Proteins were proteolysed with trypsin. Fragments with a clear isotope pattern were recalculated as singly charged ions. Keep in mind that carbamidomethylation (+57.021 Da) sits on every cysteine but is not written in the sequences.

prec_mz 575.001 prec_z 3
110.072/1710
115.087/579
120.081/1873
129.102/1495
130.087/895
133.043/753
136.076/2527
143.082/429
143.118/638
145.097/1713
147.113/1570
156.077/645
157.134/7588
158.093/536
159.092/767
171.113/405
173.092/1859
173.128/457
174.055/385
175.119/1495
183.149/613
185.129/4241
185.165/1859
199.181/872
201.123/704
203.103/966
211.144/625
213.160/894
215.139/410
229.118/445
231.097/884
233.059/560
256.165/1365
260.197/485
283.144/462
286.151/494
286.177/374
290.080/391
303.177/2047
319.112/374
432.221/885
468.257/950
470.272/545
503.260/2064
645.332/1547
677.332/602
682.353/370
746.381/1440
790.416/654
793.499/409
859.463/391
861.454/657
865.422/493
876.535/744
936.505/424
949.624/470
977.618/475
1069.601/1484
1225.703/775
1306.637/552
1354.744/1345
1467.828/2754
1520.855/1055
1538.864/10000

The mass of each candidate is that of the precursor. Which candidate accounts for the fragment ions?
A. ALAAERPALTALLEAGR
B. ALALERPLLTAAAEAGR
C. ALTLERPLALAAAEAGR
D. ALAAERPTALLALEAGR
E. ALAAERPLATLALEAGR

Candidate B. Counting the matched b and y ions gives 7 for A, 15 for B, 8 for C, 7 for D and 7 for E.

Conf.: very strong, 99%
Peak assignments: 1538.864 = y15, 157.134 = a2, 185.129 = b2, 1467.828 = y14, 503.260 = y5, 303.177 = y3, 173.092 = int TA, 145.097 = int TA-CO, 645.332 = y7, 175.119 = y1, 1069.601 = y11, 746.381 = y8, 256.165 = b3, 1354.744 = y13, 1520.855 = y15-H2O, 432.221 = y4, 1225.703 = y12, 211.144 = int PL, 183.149 = int PL-CO, 115.087 = int AA-CO, 470.272 = int ALER, 158.093 = y1-NH3, 286.151 = y3-NH3, 977.618 = b9, 949.624 = a9, 143.082 = int AA, 215.139 = int LT, 859.463 = y9, 286.177 = int LTA